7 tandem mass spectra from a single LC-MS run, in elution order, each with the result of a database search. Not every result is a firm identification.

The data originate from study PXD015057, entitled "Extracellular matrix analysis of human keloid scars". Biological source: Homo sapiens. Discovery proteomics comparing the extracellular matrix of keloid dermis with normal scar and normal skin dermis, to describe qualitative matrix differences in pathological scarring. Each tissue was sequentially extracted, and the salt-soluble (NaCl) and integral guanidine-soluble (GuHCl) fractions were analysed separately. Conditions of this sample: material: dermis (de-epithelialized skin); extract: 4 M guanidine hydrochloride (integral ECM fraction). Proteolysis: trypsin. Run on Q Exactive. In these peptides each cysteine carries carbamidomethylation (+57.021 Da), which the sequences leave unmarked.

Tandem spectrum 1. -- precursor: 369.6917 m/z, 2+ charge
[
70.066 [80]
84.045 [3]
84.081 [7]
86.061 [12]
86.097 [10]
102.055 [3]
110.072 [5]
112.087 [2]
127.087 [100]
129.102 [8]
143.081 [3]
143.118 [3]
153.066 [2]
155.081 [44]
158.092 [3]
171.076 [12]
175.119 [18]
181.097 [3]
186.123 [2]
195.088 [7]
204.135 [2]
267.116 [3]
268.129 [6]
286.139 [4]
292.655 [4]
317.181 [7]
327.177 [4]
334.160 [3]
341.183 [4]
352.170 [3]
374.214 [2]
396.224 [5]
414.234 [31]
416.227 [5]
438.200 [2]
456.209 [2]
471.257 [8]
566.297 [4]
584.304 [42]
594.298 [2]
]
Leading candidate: GPP[Oxidation]GPP[Oxidation]GK
Est. probability: 75%
Peak annotations: a2 127.087, immonium P 70.066, b2 155.081, y6 584.304, y4 414.234, internal-P[Oxidation]G 171.076, y5 471.257, y1-H2O 129.102, immonium K-NH3 84.081, y3 317.181, b3 268.129, y4-H2O 396.224, y7(2+) 341.183, y6(2+) 292.655, internal-P[Oxidation]G-CO 143.081, internal-P[Oxidation]GPP[Oxidation]G 438.200, y2-H2O 186.123, y2 204.135

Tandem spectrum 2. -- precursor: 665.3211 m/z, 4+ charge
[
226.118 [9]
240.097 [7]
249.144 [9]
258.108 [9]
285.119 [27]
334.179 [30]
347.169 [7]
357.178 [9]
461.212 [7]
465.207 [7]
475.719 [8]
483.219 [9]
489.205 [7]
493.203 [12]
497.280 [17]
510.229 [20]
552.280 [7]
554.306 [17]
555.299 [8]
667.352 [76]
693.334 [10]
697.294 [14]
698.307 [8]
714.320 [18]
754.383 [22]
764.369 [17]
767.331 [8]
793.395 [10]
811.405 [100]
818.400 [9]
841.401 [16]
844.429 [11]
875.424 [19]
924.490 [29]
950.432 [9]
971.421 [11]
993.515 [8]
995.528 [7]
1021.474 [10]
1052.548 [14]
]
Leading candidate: GFP[Oxidation]GNPGAP[Oxidation]GSPGPAGQQGAIGSP[Oxidation]GPAGPR
Est. probability: 30%
Peak annotations: y9 811.405, y7 667.352, y7(2+) 334.179, y10 924.490, internal-P[Oxidation]GN 285.119, y8 754.383, internal-P[Oxidation]GNPGA 510.229, b8 714.320, y5 497.280, y6 554.306, y12 1052.548, b8-NH3 697.294, b11 971.421, y19(2+) 844.429, y9-H2O 793.395, internal-P[Oxidation]GS 258.108, y5(2+) 249.144, internal-PGA 226.118, internal-PGAP[Oxidation]GS 483.219, y11 995.528, b5 489.205, internal-P[Oxidation]GS-H2O 240.097, a5 461.212

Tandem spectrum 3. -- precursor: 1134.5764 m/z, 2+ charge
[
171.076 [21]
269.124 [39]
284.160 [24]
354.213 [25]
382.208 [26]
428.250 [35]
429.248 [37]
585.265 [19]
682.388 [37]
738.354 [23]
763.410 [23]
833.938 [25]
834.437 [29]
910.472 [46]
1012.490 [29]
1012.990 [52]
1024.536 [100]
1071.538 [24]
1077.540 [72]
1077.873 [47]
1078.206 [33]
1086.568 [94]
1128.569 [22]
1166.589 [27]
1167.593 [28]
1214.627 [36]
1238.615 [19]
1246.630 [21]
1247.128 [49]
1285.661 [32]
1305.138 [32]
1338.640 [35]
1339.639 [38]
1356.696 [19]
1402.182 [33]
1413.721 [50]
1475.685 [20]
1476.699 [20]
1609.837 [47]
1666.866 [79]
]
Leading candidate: GYPGNIGPVGAAGAP[Oxidation]GPHGPVGPAGK
Est. probability: 35%
Peak annotations: y24(2+) 1024.536, y12 1086.568, y20 1666.866, y17 1413.721, y19 1609.837, internal-PGN 269.124, y8 682.388, y5 429.248, y14 1214.627, y15 1285.661, y20(2+) isotope 834.437, internal-PGNI 382.208, y20(2+) 833.938, y4-H2O 354.213, b8-H2O 738.354, internal-P[Oxidation]G 171.076, b6-NH3 585.265, y16 1356.696

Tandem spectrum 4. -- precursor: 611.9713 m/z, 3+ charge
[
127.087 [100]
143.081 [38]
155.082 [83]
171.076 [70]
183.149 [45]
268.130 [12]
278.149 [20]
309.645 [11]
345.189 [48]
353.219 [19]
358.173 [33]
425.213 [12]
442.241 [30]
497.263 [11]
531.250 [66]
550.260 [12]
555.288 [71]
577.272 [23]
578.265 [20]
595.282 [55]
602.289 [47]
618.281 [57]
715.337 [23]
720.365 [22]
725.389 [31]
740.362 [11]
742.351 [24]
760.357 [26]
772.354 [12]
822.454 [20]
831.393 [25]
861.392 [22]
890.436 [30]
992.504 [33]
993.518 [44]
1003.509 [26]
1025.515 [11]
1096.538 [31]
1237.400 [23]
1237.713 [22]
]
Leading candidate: GPP[Oxidation]GPQGLP[Oxidation]GLAGTAGEP[Oxidation]GR
Est. probability: 35%
Peak annotations: a2 127.087, b2 155.082, internal-P[Oxidation]G 171.076, y5 531.250, y3 345.189, y6 602.289, internal-P[Oxidation]G-CO 143.081, y12-H2O 1096.538, b10 890.436, b11 1003.509, y8 760.357, y9 831.393, y8-H2O 742.351, b8 720.365, b6 550.260, b3 268.130

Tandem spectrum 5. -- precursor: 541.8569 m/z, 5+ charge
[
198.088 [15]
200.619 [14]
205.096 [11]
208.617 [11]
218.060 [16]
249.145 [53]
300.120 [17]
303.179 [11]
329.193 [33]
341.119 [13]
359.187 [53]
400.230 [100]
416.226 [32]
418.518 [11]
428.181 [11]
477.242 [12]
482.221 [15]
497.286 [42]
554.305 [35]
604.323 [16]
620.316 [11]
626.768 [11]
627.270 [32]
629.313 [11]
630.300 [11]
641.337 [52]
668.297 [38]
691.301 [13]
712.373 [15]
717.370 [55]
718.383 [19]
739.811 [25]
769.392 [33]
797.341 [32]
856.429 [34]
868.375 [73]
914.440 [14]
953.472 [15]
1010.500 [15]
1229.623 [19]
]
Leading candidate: GFSGLQGPP[Oxidation]GPP[Oxidation]GSP[Oxidation]GEQGPSGASGPAGPR
Est. probability: 30%
Peak annotations: y4 400.230, y5(2+) 249.145, y7 641.337, y5 497.286, y6 554.305, y10 856.429, y3 329.193, y9 769.392, internal-P[Oxidation]GE 300.120, y8 712.373, y11 953.472, y12 1010.500, b10 914.440, y4(2+) 200.619, y11(2+) 477.242, b2 205.096, internal-P[Oxidation]GEQ 428.181

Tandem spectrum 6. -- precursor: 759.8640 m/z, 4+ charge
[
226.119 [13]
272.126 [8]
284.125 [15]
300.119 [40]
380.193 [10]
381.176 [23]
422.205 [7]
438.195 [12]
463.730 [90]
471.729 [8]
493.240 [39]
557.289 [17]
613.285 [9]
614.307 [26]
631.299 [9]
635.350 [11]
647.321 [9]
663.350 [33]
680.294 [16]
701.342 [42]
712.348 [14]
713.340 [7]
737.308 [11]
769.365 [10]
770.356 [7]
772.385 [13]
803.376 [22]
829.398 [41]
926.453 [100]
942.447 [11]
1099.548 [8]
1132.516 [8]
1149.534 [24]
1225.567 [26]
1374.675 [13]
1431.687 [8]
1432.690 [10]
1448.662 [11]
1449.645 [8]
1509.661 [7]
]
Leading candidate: GLP[Oxidation]GPPGAPGPQGFQGPPGEP[Oxidation]GEPGASGPMGPR
Est. probability: 20%
Could also be: GLPGPP[Oxidation]GAPGPQGFQGPPGEP[Oxidation]GEPGASGPMGPR (confidence 20%)
Peak annotations (first sequence): y10 926.453, y10(2+) 463.730, y7 701.342, y9 829.398, internal-GEP[Oxidation] 300.119, internal-P[Oxidation]GPPGA 493.240, b8 663.350, y6 614.307, y13 1225.567, internal-PPGE 381.176, y17(2+) 803.376, y5 557.289, internal-PGE 284.125, y8 772.385, internal-PQ 226.119, b15 1374.675, a8 635.350, b16 isotope 1432.690, internal-PGPQ 380.193, y13(2+) 613.285, b16 1431.687, b13 1099.548, internal-P[Oxidation]GPPG 422.205

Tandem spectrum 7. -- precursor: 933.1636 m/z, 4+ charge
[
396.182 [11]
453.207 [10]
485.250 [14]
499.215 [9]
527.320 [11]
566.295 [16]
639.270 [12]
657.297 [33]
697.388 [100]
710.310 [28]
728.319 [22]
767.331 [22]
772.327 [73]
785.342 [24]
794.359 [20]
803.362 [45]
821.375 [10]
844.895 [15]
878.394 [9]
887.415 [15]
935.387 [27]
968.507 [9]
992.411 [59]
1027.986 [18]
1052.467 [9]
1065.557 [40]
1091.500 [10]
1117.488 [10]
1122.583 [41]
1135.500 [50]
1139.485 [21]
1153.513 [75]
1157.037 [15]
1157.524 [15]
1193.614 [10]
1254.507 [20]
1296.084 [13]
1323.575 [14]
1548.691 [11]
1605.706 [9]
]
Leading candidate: GPQGHQGPAGPP[Oxidation]GPP[Oxidation]GPP[Oxidation]GPP[Oxidation]GVSGGGYDFGYDGDFYR
Est. probability: 25%
Peak annotations: y6 772.327, y8 992.411, y5 657.297, y7 935.387, y9 1139.485, y10 1254.507, b23(2+) 1027.986, b10 887.415, b27(2+) 1157.037, b19(2+) 844.895, y3 485.250, b29(2+) 1296.084, b25-NH3(2+) 1091.500